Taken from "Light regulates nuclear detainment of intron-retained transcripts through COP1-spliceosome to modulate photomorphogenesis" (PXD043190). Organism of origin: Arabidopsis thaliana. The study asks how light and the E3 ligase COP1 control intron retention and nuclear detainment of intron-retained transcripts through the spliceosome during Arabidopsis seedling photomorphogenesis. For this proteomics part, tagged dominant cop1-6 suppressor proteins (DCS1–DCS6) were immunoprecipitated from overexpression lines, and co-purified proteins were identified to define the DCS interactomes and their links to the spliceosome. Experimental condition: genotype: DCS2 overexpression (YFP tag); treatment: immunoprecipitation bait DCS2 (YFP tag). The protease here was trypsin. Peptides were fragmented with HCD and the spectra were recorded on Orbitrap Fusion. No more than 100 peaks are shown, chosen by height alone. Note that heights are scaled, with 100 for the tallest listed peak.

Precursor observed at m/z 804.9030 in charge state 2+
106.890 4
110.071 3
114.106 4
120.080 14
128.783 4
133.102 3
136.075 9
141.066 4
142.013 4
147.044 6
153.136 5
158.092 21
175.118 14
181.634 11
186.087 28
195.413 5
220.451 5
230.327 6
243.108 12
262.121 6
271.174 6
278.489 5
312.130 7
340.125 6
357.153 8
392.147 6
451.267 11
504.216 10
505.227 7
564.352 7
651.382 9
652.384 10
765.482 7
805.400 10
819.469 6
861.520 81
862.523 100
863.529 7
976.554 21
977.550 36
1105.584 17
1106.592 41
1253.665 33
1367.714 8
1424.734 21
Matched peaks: 175.118 = y1, 451.267 = y3, 564.352 = y4, 651.382 = y5, 861.520 = y7, 976.554 = y8, 1105.584 = y9, 186.087 = b2, 243.108 = b3, 357.153 = b4, 504.216 = b5, 271.174 = y2-NH3, 340.125 = b4-NH3, 158.092 = a2, 262.121 = internal-NF, 392.147 = internal-FED, 120.080 = immonium F, 136.075 = immonium Y
Putative peptide: NAGNFEDPLSLYLR
Confidence: confident
PTMs: none | Formula: C72H109N19O23 | Calculated mass: 1607.7944 Da | Precursor error: -1.8 ppm | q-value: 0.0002 | Neutral mass: 1607.791 Da